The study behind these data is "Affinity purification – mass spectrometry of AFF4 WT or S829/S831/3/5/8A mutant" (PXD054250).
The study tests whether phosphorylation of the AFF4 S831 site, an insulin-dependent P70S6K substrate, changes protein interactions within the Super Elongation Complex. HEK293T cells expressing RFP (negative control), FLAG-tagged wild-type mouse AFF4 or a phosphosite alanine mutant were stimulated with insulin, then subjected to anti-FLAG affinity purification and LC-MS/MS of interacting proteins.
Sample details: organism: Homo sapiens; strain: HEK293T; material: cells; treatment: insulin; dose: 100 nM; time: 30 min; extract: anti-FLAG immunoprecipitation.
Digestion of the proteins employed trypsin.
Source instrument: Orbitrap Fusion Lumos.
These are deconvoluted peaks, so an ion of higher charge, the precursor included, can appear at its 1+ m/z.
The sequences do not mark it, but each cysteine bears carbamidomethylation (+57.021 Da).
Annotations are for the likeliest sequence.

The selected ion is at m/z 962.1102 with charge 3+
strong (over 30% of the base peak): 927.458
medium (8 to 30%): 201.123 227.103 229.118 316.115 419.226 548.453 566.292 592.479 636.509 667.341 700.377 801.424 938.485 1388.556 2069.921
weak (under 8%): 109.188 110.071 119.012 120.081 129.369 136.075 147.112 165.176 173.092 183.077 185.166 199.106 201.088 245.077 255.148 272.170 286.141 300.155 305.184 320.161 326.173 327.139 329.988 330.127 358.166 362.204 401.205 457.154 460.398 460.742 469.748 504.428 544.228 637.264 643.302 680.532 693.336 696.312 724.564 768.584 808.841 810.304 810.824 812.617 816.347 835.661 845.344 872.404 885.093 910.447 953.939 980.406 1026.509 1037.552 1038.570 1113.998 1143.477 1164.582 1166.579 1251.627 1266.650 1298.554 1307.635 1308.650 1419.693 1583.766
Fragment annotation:
mz,ion
147.112,y1 +K
305.184,y3 +GT
362.204,y4 +G
419.226,y5 +G
566.292,y6 +F
667.341,y7 +T
229.118,b2 +VE
300.155,b3 +A
544.228,b5 +ED
173.092,y4-NH3++
201.123,a2
286.141,int DLG
316.115,int AED
320.161,int GVY
330.127,int EAE
110.071,immonium H
120.081,immonium F
136.075,immonium Y
Proposed sequence: VEAEDLGVYFCSQVTHVPWTFGGGTK
How sure: 90%
Other possibilities: none close
Modifications: only the fixed ones; Chemical formula: C131H190N32O40S; Calculated monoisotopic mass: 2883.3538 Da; Explained intensity: 24%; Cleavages seen: 9 of 25; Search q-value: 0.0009; Neutral mass: 2883.309 Da; Order not fixed by the main ion series: V1-E2, E4-D5, L6-W19, G24-T25